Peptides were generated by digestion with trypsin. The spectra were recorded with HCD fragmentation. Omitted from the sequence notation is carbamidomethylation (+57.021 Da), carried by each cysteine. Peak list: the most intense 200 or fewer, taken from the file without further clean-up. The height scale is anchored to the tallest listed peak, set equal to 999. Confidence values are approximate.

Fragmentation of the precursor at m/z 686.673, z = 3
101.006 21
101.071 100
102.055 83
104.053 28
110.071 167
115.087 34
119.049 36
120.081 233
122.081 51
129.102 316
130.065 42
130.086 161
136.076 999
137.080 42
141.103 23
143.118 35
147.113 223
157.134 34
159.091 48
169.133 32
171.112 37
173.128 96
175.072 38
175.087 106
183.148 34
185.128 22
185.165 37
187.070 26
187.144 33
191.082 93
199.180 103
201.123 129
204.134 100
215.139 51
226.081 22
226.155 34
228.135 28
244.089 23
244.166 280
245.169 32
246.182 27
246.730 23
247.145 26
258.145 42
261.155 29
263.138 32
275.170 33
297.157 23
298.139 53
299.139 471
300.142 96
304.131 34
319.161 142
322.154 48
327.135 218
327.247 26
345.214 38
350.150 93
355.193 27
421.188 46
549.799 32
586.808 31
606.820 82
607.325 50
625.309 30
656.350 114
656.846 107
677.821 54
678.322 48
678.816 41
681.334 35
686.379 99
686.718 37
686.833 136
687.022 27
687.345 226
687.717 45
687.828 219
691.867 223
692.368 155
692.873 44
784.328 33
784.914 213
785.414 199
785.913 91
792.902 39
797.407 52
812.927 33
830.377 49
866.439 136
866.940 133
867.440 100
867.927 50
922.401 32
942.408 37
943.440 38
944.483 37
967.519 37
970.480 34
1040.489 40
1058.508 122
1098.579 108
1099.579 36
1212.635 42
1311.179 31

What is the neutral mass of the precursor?
The expression (m/z − 1.00728) × 3 evaluates to 2056.997 Da.

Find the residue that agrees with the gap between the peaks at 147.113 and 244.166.
The residue mass of proline (P) is 97.053, which matches the gap of 97.053.

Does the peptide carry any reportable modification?
No modification to report.

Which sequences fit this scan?
YYYWAVNPQDRSGITPK
Chance of being right: 99%
Other possibilities: none close

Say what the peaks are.
147.113 = y1, 244.166 = y2, 345.214 = y3, 549.799 = y10^2+, 1212.635 = y11, 606.820 = y11^2+, 656.350 = y12^2+, 691.867 = y13^2+, 784.914 = y14^2+, 866.439 = y15^2+, 327.135 = b2, 129.102 = y1-H2O, 130.086 = y1-NH3, 226.155 = y2-H2O, 942.408 = b7-H2O, 299.139 = a2, 143.118 = internal-AV-CO, 171.112 = internal-AV, 187.144 = internal-IT-CO, 215.139 = internal-IT, 258.145 = internal-SGI, 322.154 = internal-YW-CO, 350.150 = internal-YW, 421.188 = internal-YWA, 101.071 = imm Q, 136.076 = imm Y, 159.091 = imm W, 137.080 = imm Y 13C, 245.169 = y2 13C, 300.142 = a2 13C, 607.325 = y11^2+ 13C, 656.846 = y12^2+ 13C, 692.368 = y13^2+ 13C, 692.873 = y13^2+ 13C2, 785.414 = y14^2+ 13C, 785.913 = y14^2+ 13C2, 866.940 = y15^2+ 13C, 867.440 = y15^2+ 13C2

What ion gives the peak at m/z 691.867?
m/z 691.867: y13^2+, the last 13 residues (AVNPQDRSGITPK), charge 2+.

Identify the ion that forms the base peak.
That's imm Y at m/z 136.076, in other words the immonium ion of tyrosine.

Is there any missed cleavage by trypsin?
Missed cleavage count: 1; located after R11.

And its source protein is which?
Lipopolysaccharide-responsive and beige-like anchor protein (LRBA, P50851), residues 623 to 639.